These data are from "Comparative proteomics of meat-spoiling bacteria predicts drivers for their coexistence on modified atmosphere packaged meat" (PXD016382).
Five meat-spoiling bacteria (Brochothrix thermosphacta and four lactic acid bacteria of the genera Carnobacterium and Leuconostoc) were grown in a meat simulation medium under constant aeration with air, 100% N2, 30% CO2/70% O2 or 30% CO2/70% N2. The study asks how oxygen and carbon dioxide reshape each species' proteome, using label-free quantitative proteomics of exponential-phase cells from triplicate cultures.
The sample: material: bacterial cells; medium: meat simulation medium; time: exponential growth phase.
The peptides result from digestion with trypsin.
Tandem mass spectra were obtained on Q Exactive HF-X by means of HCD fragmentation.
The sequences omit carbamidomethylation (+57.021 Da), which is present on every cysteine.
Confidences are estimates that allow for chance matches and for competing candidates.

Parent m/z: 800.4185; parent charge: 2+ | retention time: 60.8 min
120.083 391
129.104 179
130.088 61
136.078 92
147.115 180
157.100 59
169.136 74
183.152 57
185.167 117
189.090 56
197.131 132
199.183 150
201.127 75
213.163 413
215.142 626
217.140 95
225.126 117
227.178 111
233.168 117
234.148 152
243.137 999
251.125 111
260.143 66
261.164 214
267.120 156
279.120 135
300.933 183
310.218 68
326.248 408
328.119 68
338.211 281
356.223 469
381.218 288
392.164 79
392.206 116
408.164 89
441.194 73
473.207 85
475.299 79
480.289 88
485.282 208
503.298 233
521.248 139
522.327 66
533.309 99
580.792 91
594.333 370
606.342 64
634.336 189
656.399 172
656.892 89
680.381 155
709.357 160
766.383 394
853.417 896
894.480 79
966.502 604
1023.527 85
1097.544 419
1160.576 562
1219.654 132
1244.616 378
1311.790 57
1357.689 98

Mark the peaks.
{"Imm-F": 120.083, "y1-H2O": 129.104, "y1-NH3": 130.088, "y1": 147.115, "int(II-CO)": 199.183, "int(IS)": 201.127, "a2": 215.142, "b2-H2O": 225.126, "int(II)": 227.178, "int(IF-CO)": 233.168, "y2": 234.148, "b2": 243.137, "int(FM-CO)": 251.125, "int(IF)": 261.164, "int(FM)": 279.120, "b3-H2O": 338.211, "b3": 356.223, "y3": 381.218, "int(IFM)": 392.206, "a4": 475.299, "y4": 480.289, "b4-H2O": 485.282, "b4": 503.298, "y5": 594.333, "a5": 606.342, "b5": 634.336, "y6": 709.357, "y7": 766.383, "y8": 853.417, "y9": 966.502, "y10": 1097.544, "y11": 1244.616, "y12": 1357.689}

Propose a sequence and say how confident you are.
EIIFMISGN(deam)NVFSK (0.95); else EIIFMISGNN(deam)VFSK (0.05)
These differ only in where the modification sits.

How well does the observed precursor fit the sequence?
We calculate m/z 800.4080, so the error is +13.1 ppm.

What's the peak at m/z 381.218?
The identity of the m/z 381.218 peak is y3: the last 3 residues (FSK), charge 1+.

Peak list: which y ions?
y1, y2, y3, y4, y5, y6, y7, y8, y9, y10, y11 and y12.

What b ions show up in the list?
b2, b3, b4 and b5.